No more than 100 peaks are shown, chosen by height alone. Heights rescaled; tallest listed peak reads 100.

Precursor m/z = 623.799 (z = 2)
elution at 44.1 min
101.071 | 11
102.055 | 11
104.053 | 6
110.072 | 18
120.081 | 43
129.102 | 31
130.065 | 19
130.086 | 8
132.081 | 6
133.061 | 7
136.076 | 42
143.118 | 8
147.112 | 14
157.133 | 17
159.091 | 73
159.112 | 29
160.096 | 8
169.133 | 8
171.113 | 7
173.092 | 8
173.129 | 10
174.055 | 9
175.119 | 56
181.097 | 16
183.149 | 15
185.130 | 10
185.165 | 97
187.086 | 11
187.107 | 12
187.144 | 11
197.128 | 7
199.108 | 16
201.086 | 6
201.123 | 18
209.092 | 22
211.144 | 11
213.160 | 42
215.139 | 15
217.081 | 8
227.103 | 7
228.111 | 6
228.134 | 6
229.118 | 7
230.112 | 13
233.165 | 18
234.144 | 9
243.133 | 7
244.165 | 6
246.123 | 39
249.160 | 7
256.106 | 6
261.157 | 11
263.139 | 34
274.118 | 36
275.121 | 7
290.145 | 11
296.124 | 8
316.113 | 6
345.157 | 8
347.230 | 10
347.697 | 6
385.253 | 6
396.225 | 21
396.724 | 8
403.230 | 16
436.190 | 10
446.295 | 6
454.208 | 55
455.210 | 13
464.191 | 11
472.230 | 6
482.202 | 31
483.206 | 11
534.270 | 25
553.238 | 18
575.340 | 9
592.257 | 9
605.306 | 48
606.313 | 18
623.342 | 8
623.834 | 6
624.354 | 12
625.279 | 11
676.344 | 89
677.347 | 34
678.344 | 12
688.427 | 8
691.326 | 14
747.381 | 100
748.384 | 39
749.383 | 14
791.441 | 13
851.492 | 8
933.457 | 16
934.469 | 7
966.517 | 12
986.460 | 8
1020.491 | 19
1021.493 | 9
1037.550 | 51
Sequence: EPSWAAAMLDR, firm
Explained intensity: 40%; Bond coverage: 9 of 10; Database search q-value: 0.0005; Order not fixed by the main ion series: E1-P2
Fragment matches:
102.055 → a1+
104.053 → imm(M)
159.091 → imm(W)
160.096 → imm(W) 13C
175.119 → y1+
199.108 → a2+
209.092 → b2-H2O+
227.103 → b2+
290.145 → y2+
296.124 → b3-H2O+
345.157 → int(SWA)
403.230 → y3+
482.202 → b4-H2O+
483.206 → b4-H2O+ 13C
534.270 → y4+
553.238 → b5-H2O+
605.306 → y5+
606.313 → y5+ 13C
676.344 → y6+
677.347 → y6+ 13C
678.344 → y6+ 13C2
747.381 → y7+
748.384 → y7+ 13C
749.383 → y7+ 13C2
933.457 → y8+
934.469 → y8+ 13C
1020.491 → y9+
1021.493 → y9+ 13C

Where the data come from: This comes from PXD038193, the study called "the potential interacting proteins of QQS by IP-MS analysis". Organism(s): Arabidopsis thaliana. Conditions of this sample: material: anthers; time: flower stage 12-15; genotype: wild type; extract: anti-FLAG immunoprecipitation. Enzyme used for proteolysis: trypsin. Measured on LTQ (HCD).